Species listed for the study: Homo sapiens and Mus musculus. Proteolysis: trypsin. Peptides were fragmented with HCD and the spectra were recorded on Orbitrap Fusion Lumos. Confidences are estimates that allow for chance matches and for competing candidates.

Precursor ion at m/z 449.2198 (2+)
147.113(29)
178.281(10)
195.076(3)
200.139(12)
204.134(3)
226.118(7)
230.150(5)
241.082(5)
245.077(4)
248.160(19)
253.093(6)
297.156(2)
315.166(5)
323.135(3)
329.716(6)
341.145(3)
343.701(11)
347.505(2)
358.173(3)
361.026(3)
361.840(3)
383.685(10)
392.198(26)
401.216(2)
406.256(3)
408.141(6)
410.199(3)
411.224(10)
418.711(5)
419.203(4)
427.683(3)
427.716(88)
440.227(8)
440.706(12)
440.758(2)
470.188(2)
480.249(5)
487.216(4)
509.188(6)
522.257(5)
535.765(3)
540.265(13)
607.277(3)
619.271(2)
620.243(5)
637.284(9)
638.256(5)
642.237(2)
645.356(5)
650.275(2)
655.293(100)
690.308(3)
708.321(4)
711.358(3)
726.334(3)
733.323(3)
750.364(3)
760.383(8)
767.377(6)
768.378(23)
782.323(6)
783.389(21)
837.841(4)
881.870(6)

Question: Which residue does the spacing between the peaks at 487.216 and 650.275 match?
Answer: The separation is 163.059, consistent with tyrosine (Y) at residue mass 163.063.

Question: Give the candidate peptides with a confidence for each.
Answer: (carb)-AKDEYTK
Probability: 0.90

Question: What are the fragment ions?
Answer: 147.113 -> y1, 226.118 -> b2-NH3, 230.150 -> y2-H2O, 245.077 -> DE internal, 248.160 -> y2, 341.145 -> b3-NH3, 358.173 -> b3, 383.685 -> y6-NH3(2+), 392.198 -> y6(2+), 408.141 -> DEY internal, 411.224 -> y3, 440.706 -> prec-NH3(2+), 470.188 -> b4-NH3, 487.216 -> b4, 509.188 -> DEYT internal, 522.257 -> y4-H2O, 540.265 -> y4, 637.284 -> y5-H2O, 650.275 -> b5, 655.293 -> y5, 783.389 -> y6